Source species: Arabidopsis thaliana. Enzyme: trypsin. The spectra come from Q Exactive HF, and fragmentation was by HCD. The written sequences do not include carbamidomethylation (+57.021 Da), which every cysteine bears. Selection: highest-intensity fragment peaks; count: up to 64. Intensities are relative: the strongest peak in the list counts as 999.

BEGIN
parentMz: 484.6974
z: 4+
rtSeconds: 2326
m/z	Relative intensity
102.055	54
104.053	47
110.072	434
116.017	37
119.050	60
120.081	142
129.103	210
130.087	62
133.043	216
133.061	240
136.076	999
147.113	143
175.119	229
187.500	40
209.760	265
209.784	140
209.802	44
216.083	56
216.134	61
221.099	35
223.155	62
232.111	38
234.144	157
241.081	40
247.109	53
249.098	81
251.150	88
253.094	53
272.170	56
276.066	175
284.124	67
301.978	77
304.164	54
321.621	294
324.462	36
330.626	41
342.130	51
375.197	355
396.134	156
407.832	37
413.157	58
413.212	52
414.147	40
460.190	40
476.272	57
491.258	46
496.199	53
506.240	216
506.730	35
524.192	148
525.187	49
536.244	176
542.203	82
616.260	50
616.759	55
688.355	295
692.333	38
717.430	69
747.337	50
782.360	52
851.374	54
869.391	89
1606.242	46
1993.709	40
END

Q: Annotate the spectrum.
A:
* 147.113 = y1
* 234.144 = y2
* 476.272 = y4
* 688.355 = y6
* 413.212 = y7^2
* 536.244 = y9^2
* 616.260 = y10^2
* 414.147 = b3
* 542.203 = b4
* 129.103 = y1-H2O
* 130.087 = y1-NH3
* 216.134 = y2-H2O
* 249.098 = b2-H2O
* 396.134 = b3-H2O
* 524.192 = b4-H2O
* 102.055 = a1
* 253.094 = internal-DH
* 342.130 = internal-PDE
* 104.053 = M immonium
* 110.072 = H immonium
* 133.043 = C(cam) immonium
* 136.076 = Y immonium
* 616.759 = y10^2 iso1

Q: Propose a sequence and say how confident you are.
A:
  EHM[Oxidation]QYCMDHPDEISK - 0.99

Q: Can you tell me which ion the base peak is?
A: Peak at m/z 136.076, assigned Y immonium: the immonium ion of tyrosine.

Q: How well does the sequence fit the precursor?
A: m/z (calc) = 484.6972; error = +0.4 ppm.

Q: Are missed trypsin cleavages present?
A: The peptide contains none.